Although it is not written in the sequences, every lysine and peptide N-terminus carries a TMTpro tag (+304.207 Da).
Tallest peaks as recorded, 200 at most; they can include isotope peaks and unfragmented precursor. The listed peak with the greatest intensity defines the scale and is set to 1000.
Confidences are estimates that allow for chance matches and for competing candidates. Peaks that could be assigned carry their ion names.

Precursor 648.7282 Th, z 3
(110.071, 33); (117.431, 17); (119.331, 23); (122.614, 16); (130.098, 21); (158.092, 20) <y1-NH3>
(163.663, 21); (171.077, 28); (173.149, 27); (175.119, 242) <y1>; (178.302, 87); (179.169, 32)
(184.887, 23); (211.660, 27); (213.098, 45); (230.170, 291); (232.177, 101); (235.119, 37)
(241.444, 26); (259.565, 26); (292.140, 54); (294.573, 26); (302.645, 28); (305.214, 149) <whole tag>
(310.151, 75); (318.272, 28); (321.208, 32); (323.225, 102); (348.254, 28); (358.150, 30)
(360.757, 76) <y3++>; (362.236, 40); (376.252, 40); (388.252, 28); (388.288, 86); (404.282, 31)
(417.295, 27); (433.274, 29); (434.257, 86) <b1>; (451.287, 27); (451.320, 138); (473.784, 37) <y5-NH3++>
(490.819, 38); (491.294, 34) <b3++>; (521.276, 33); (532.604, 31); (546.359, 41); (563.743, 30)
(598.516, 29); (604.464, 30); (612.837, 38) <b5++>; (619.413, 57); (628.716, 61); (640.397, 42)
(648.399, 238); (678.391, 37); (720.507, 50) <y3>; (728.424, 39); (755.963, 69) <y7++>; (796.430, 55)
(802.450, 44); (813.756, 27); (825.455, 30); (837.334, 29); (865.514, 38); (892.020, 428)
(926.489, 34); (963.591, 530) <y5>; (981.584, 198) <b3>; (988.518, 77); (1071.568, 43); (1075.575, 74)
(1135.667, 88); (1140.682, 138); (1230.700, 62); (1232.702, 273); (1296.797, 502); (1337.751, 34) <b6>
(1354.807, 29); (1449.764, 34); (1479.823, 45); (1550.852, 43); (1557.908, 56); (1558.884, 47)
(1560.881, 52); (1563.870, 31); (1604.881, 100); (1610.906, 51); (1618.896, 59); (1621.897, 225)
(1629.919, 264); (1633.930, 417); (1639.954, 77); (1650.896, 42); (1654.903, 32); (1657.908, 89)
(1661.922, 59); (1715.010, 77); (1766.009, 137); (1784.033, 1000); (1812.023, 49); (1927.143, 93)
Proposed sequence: EKDNEIKR
Est. probability: 90%
PTMs: only the fixed ones | Formula: C66[13C]21H149N17[15N]6O25 | Share of listed intensity explained: 17% | Backbone bonds with an ion: 5 of 7 | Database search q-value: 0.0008 | Precursor neutral mass: 1943.163 Da | Stretches of unproven order: K2-D3, N4-E5

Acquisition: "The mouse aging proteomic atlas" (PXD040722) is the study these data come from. The sample originates from Mus musculus. Conditions of this sample: strain: C57BL/6J; genotype: wild type; mixed in run: ages 6, 15, 24 and 30 months. Enzymatic digestion was performed using trypsin. Spectra were acquired on Orbitrap Fusion Lumos.